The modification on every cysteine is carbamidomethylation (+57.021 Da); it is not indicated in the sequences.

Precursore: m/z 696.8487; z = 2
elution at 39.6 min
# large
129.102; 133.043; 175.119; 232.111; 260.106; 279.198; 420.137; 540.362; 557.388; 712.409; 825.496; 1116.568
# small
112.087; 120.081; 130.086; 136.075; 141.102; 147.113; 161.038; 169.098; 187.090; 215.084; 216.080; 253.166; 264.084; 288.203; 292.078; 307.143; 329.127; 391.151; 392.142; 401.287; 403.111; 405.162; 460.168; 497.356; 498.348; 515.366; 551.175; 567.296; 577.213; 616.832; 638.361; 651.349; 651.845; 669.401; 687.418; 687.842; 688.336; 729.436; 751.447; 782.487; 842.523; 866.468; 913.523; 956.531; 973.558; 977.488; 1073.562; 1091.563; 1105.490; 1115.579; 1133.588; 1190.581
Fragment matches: a2 = 232.111, b3 = 420.137, y4 = 557.388, b2 = 260.106, y1 = 175.119, a1 = 133.043, y4-NH3 = 540.362, y9-NH3 = 1116.568, y6-NH3 = 712.409, y7-NH3 = 825.496, y9^2+ = 567.296, y8-NH3 = 956.531, int. CM = 292.078, y6 = 729.436, y9 = 1133.588, y7 = 842.523, y2 = 288.203, parent-NH3^2+ = 688.336, int. CM-CO = 264.084, b4 = 551.175, y8 = 973.558, b9 = 1105.490, imm(R-NH3) = 112.087, parent-H2O^2+ = 687.842, int. CML = 405.162, a3 = 392.142, y10^2+ = 616.832, y9-H2O = 1115.579
Candidate sequences:
1. CVCMLGDIRLR - 99%
Elemental formula: C56H101N19O16S3
Intensity explained: 67%
Residues the ladder does not order: G6-D7, I8-R9

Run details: Sample conditions: run type: standard. How were the ions fragmented? By HCD. Material: synthetic peptides.